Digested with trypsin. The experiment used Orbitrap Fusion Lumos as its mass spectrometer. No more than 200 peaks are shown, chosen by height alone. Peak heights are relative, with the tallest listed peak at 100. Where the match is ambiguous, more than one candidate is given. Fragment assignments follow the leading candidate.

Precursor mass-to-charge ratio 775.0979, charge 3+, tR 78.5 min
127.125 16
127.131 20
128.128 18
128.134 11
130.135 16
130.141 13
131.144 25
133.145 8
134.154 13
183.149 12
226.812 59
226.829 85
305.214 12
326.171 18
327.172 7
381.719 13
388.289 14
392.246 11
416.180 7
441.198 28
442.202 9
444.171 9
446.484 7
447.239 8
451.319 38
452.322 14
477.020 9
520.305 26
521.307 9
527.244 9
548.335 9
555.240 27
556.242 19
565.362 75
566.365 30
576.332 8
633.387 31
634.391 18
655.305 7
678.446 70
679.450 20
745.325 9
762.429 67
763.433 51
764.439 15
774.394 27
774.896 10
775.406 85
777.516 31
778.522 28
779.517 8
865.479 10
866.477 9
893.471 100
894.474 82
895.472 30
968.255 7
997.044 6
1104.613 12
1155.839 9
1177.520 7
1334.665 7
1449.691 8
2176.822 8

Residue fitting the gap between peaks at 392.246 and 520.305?
The gap is 128.059, which matches glutamine (Q), residue mass 128.059.

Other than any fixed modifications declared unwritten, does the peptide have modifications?
Yes, a TMTpro tag on the N-terminus and a TMTpro tag on K15.

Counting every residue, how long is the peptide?
It has 15 residues.

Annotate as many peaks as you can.
127.125: reporter ion, 127.131: reporter ion, 128.128: reporter ion, 128.134: reporter ion, 130.135: reporter ion, 130.141: reporter ion, 131.144: reporter ion, 133.145: reporter ion, 134.154: reporter ion, 305.214: intact tag, 326.171: PID internal, 327.172: PID internal iso1, 392.246: b1, 441.198: PIDD internal, 442.202: PIDD internal iso1, 444.171: DDNV internal, 451.319: y1, 452.322: y1 iso1, 520.305: b2, 521.307: b2 iso1, 548.335: y2-NH3, 555.240: PIDDN internal, 556.242: PIDDN internal iso1, 565.362: y2, 566.365: y2 iso1, 633.387: b3, 634.391: b3 iso1, 678.446: y3, 679.450: y3 iso1, 762.429: b4, 763.433: b4 iso1, 764.439: b4 iso2, 777.516: y4, 778.522: y4 iso1, 865.479: a5, 866.477: a5 iso1, 893.471: b5, 894.474: b5 iso1, 895.472: b5 iso2

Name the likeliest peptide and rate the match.
(+304.21)-SQIEMPIDDNVVLNK(+304.21), secure

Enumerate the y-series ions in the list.
y1, y2, y3 and y4.

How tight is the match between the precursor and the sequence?
A theoretical m/z of 775.0990 puts the error at -1.4 ppm.

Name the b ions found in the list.
b1, b2, b3, b4 and b5.